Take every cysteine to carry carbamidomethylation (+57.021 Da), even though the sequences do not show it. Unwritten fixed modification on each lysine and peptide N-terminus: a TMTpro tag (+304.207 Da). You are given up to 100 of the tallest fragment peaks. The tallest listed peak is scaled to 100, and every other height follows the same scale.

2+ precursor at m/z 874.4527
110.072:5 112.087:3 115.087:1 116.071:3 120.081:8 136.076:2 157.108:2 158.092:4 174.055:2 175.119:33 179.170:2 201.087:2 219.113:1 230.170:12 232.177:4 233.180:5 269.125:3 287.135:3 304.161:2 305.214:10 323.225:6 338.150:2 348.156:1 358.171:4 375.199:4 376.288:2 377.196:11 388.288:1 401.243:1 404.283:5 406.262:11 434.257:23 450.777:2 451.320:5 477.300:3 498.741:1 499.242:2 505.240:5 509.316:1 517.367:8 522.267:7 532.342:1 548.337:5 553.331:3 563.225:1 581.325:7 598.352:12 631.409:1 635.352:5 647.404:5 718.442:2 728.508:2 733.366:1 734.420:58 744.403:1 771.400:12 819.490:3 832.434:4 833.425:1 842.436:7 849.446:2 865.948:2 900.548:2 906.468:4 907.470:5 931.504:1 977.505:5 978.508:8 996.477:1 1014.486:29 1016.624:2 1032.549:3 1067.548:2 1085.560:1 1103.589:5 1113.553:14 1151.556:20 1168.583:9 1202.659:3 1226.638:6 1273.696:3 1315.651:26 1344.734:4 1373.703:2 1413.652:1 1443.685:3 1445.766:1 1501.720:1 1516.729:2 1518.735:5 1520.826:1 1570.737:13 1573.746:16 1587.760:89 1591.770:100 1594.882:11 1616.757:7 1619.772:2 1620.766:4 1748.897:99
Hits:
1. EFW[Trp->Kynurenin]AGDVIFAER, probability 0.90
PTMs: oxidation to kynurenine on W3
Theoretical neutral mass: 1746.8902 Da
Precursor mass error: +0.4 ppm
Intensity explained: 32%
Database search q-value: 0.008
Measured neutral mass: 1746.891 Da
Order not shown by the fragments: none
Explained peaks:
immonium R-NH3	112.09
immonium F	120.08
y1-H2O	157.11
y1-NH3	158.09
y1	175.12
y2-NH3	287.14
y2	304.16
whole tag	305.21
int. FAE	348.16
y3-NH3	358.17
y3	375.20
a1	406.26
b1	434.26
y4-NH3	505.24
y4	522.27
a2	553.33
b2	581.33
y5	635.35
y6	734.42
b3	771.40
b4	842.44
y7	849.45
y8	906.47
y9	977.51
b6-H2O	996.48
b6	1014.49
a7	1085.56
b7	1113.55
b8	1226.64
b9	1373.70

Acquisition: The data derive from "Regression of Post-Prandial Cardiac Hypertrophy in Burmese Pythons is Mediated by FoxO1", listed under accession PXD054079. The sample was obtained from Python bivittatus. Conditions of this sample: material: heart ventricle tissue; mixed: pooled feeding timepoints (TMT multiplex). The proteins underwent trypsin digestion. Run on Q Exactive HF-X. Processing: isotope clusters collapsed and converted to charge 1; other peaks left as measured.